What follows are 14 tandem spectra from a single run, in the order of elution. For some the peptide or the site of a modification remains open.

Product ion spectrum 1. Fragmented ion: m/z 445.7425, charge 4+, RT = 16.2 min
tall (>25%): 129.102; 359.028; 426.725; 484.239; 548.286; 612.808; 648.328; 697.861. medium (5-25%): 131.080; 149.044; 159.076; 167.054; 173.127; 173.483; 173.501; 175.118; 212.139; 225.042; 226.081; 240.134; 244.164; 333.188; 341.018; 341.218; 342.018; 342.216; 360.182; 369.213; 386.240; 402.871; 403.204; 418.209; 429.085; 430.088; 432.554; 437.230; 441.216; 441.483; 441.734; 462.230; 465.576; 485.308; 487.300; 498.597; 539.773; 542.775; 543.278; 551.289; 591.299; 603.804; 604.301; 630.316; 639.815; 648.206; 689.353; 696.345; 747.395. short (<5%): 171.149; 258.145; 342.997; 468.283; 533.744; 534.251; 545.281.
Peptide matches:
- KGTVVAEKDRPHEGTR (prob. 90%)
Peak annotations: internal-GT-CO = 131.080 | internal-GT = 159.076 | y1 = 175.118 | internal-EK-H2O = 240.134 | internal-EK = 258.145 | y3 = 333.188 | b4-NH3 = 369.213 | b4 = 386.240 | y7-NH3²⁺ = 418.209 | y7²⁺ = 426.725 | y11³⁺ = 432.554 | precursor-NH3⁴⁺ = 441.483 | precursor-NH3⁴⁺ iso1 = 441.734 | y4 = 462.230 | y12³⁺ = 465.576 | b5-NH3 = 468.283 | y8²⁺ = 484.239 | b5 = 485.308 | y13³⁺ = 498.597 | y9-NH3²⁺ = 539.773 | y9²⁺ = 548.286 | y15³⁺ = 551.289 | y10-H2O²⁺ = 603.804 | y10-NH3²⁺ = 604.301 | y10²⁺ = 612.808 | y11-NH3²⁺ = 639.815 | y11²⁺ = 648.328 | y12-NH3²⁺ = 689.353 | y6 = 696.345 | y12²⁺ = 697.861 | y13²⁺ = 747.395

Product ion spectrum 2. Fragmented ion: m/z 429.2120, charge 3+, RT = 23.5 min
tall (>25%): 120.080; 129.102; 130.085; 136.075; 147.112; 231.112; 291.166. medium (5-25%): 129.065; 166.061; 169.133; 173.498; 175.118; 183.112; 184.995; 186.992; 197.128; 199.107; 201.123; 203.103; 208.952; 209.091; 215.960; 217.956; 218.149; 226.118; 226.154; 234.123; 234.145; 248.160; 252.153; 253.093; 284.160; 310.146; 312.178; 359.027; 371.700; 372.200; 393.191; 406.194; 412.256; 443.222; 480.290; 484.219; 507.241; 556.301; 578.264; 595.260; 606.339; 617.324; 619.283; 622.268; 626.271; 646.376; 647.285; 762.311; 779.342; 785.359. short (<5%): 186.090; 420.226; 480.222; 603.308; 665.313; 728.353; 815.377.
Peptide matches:
- KNQTM[Oxidation]QGTFSK (prob. 40%)
- something unlisted (prob. 60%)
Peak annotations: F immonium = 120.080 | y1-H2O = 129.102 | y1-NH3 = 130.085 | y1 = 147.112 | b2-NH3 = 226.118 | y2 = 234.145 | b5²⁺ = 310.146 | b5 = 619.283

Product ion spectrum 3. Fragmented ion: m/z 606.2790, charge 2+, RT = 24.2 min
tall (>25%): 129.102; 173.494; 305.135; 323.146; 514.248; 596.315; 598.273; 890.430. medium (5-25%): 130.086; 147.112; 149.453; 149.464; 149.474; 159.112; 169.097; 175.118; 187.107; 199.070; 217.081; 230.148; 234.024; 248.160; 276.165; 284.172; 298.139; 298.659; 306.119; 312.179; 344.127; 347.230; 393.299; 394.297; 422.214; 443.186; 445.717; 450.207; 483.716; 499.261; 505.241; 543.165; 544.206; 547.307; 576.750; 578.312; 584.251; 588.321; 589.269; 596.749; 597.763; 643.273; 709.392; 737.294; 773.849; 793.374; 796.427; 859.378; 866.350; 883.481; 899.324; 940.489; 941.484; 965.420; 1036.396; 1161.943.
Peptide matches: no confident match

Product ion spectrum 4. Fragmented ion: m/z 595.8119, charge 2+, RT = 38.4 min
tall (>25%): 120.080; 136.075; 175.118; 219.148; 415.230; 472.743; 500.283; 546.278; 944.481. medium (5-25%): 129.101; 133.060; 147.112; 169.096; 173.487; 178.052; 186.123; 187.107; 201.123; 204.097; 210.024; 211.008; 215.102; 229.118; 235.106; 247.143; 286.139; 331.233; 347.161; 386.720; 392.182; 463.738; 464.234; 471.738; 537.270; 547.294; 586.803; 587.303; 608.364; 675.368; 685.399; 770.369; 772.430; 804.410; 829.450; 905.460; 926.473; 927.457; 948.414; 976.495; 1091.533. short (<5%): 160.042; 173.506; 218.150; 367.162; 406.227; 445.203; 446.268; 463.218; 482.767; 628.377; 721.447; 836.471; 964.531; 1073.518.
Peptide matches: no peptide assigned
Several fragments fit a peptide of similar m/z: VDATEQTDLAK (2+, m/z 595.80): y1 = 147.112 | b2 = 215.102 | y2 = 218.150 | b3 = 286.139 | y3 = 331.233 | y6 = 675.368 | y7 = 804.410 | y8 = 905.460 | y9 = 976.495

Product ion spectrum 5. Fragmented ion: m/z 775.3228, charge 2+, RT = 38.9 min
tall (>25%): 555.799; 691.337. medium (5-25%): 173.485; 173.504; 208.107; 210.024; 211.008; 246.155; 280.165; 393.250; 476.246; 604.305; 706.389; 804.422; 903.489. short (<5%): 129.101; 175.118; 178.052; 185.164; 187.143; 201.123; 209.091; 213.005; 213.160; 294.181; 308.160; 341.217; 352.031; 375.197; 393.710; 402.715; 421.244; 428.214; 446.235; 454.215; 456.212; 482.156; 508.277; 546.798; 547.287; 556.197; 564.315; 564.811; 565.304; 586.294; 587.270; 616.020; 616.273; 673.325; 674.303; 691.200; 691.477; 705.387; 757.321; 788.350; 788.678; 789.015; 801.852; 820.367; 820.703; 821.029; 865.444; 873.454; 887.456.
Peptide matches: unknown

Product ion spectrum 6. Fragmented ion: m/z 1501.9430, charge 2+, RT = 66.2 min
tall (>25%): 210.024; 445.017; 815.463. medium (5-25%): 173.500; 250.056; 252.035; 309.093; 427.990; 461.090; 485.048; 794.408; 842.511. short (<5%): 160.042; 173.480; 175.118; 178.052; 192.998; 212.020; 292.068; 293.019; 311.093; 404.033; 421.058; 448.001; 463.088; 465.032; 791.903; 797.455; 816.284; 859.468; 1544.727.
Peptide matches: none found

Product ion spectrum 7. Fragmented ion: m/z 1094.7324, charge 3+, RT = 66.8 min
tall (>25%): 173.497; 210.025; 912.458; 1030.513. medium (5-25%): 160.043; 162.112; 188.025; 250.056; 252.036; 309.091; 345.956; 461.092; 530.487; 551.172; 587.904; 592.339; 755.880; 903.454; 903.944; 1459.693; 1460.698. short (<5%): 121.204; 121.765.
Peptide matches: no reliable match

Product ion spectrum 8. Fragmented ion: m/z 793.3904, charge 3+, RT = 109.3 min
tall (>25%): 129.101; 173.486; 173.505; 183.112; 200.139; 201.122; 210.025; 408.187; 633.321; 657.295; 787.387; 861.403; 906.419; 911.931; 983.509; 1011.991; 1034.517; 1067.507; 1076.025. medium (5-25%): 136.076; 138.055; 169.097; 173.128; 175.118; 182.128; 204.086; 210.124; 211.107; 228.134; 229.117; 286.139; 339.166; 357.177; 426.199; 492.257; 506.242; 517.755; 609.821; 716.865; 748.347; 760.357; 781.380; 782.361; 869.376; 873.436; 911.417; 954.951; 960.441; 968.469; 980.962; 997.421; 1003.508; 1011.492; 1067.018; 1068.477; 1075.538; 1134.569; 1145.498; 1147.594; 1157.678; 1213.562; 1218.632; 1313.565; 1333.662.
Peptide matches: unknown

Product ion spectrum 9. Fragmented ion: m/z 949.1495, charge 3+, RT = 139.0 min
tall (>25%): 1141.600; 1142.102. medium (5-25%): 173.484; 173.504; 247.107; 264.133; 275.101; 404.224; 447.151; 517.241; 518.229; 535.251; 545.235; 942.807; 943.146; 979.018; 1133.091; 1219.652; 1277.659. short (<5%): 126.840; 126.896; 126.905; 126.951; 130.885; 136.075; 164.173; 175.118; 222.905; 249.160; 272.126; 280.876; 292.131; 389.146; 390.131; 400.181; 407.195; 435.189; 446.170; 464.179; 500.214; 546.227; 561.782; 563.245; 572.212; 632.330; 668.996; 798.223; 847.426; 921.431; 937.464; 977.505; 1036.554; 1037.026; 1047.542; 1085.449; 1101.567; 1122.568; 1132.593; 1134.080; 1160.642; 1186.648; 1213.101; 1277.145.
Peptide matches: unidentified

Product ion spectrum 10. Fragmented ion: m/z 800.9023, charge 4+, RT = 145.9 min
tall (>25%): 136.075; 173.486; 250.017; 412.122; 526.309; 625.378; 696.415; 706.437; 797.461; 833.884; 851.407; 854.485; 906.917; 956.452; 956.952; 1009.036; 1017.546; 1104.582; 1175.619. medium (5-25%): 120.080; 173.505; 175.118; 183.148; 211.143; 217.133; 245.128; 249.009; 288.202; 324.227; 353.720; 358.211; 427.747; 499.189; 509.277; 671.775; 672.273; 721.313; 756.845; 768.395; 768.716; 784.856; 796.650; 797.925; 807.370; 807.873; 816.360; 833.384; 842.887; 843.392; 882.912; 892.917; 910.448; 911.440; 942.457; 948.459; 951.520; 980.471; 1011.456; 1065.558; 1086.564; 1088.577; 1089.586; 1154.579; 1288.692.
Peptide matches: unassigned
Several fragments fit a peptide of similar m/z: FPIIVSQDC[Carbamidomethyl]GHEETAQVIASYGTAVTHIR (4+, m/z 800.65): y1 = 175.118 | b2 = 245.128 | y2 = 288.202 | b3 = 358.211 | y4 = 526.309 | y5 = 625.378 | y6 = 696.415 | y7 = 797.461 | y8 = 854.485 | y9 = 1017.546 | y10 = 1104.582 | y11 = 1175.619 | y12 = 1288.692

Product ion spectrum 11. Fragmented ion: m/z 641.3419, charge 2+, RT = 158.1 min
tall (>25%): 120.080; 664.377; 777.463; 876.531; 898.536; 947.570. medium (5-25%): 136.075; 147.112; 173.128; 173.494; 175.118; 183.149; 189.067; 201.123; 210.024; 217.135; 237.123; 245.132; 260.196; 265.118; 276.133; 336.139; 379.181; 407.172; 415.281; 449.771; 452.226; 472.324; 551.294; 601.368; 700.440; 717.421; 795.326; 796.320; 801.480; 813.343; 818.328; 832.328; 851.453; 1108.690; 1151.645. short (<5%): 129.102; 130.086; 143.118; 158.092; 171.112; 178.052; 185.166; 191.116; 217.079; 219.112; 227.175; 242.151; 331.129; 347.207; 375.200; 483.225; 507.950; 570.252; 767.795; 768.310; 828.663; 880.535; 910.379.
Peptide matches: no peptide assigned
Several fragments fit a peptide of similar m/z: TYAFSENPLPTVEIAIR (3+, m/z 641.01): y1 = 175.118 | b2 = 265.118 | y4 = 472.324 | b4 = 483.225 | b5 = 570.252 | y5 = 601.368 | y7 = 801.480 | b7 = 813.343 | y8 = 898.536

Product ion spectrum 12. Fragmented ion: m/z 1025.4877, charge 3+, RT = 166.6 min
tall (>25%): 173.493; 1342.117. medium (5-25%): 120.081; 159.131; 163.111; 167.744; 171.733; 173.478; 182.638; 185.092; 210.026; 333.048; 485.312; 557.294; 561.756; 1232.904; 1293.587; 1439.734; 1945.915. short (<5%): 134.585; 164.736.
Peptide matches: no reliable match

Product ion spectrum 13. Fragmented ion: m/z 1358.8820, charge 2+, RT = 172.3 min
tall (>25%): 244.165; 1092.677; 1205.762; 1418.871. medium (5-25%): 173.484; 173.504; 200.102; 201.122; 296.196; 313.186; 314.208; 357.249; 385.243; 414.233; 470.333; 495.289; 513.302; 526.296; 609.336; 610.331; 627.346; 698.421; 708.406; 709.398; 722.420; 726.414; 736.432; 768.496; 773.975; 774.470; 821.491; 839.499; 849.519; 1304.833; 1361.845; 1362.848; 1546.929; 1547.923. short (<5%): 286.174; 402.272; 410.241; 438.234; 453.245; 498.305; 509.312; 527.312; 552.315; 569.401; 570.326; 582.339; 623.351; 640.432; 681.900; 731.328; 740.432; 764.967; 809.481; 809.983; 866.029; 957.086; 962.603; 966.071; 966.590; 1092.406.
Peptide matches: none found

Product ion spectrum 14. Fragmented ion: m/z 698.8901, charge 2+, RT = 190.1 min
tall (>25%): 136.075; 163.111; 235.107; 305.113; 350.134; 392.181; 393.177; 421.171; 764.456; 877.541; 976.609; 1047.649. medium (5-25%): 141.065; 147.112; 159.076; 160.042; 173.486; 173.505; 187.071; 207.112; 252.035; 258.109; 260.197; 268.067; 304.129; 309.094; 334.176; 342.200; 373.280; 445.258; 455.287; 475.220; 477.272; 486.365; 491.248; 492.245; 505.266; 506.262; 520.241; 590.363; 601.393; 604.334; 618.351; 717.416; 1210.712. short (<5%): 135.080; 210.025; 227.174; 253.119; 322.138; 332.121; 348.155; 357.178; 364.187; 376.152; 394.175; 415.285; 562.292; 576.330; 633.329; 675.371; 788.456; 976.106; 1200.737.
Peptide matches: unassigned

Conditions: The sample under study is from Mus musculus. Enzymatic digestion was performed using trypsin. The fragmentation method was HCD, and the measurements were made on Orbitrap Fusion Lumos.